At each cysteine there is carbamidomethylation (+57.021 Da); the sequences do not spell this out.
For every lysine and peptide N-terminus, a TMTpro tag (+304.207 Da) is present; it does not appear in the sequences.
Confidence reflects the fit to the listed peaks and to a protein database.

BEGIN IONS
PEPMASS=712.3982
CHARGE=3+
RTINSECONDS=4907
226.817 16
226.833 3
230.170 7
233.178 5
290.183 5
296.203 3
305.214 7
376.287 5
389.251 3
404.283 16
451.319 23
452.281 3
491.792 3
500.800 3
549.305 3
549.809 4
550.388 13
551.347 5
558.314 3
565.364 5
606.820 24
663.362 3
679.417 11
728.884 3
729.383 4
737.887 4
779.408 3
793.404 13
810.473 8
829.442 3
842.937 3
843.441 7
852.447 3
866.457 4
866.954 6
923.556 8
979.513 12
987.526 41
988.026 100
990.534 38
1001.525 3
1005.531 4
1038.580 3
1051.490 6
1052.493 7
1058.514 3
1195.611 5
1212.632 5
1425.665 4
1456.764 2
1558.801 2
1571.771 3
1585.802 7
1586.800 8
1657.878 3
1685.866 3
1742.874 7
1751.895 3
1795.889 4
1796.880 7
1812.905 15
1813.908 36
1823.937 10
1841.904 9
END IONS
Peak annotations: y1 = 451.319; y2 = 550.388; y4 = 810.473; y5 = 923.556; y6 = 1038.580; y11++ = 866.457; b1 = 404.283; b2 = 551.347; b5++ = 491.792; b6++ = 549.305; b7 = 1212.632; b7++ = 606.820; b8++ = 663.362; b9 = 1456.764; b9++ = 728.884; b10 = 1585.802; b10++ = 793.404; b11++ = 842.937; b7-NH3 = 1195.611; a1 = 376.287; tag ion = 305.214; b6++ iso1 = 549.809; b9++ iso1 = 729.383; y11++ iso1 = 866.954; b10 iso1 = 1586.800
Assignment: VFQFRDDIMEVK, 0.99
Modified residues: only the fixed ones | Formula: C85[13C]14H157N19[15N]4O26S | Mass error: -0.7 ppm | Share of listed intensity explained: 32% | Protein's organism: Bdellovibrio bacteriovorus | Observed mass: 2134.173 Da | Stretches of unproven order: Q3-R5

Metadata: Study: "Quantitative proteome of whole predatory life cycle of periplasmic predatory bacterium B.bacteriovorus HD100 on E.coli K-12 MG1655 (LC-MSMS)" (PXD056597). Sample species: Bdellovibrio bacteriovorus HD100. Sample conditions: strain: HD100 and K-12 MG1655; material: cell pellet; genotype: wild type; medium: Ca/HEPES buffer. Digestion protease: trypsin. The mass spectrometer was Orbitrap Fusion Lumos.